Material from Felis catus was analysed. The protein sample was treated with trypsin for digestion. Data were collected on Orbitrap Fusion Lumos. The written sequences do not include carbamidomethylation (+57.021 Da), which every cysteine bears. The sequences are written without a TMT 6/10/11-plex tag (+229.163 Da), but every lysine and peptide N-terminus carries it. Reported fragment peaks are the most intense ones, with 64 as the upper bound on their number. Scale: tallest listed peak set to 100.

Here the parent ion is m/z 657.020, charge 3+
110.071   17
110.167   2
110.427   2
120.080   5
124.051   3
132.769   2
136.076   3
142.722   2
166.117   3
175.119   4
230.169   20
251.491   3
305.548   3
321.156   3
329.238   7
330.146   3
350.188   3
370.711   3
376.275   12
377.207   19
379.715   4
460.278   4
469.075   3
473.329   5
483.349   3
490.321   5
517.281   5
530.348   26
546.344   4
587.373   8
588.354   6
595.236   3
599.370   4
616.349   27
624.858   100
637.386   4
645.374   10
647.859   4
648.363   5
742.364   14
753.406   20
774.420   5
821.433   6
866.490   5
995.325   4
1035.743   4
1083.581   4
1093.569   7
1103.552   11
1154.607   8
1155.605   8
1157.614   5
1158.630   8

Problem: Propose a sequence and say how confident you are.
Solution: GETVHIPTMEN[+0.9840]GPK
Estimated probability: 99%

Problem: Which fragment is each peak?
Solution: 616.349 (b4+) | 530.348 (y3+) | 753.406 (b5+) | 230.169 (tag ion) | 377.207 (b5++) | 110.071 (imm. H) | 376.275 (y1+) | 1103.552 (y8+) | 645.374 (y4+) | 588.354 (a4+) | 774.420 (y5+) | 473.329 (y2+) | 866.490 (b6+) | 517.281 (b3+) | 330.146 (int(PTM))

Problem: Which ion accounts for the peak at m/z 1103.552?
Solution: m/z 1103.552 represents y8+, namely the last 8 residues (PTMENGPK), charge 1+.

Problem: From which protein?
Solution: Branched-chain-amino-acid aminotransferase (BCAT1, A0ABI7XPE7), residues 418 to 431.

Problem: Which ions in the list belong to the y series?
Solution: y1, y2, y3, y4, y5 and y8.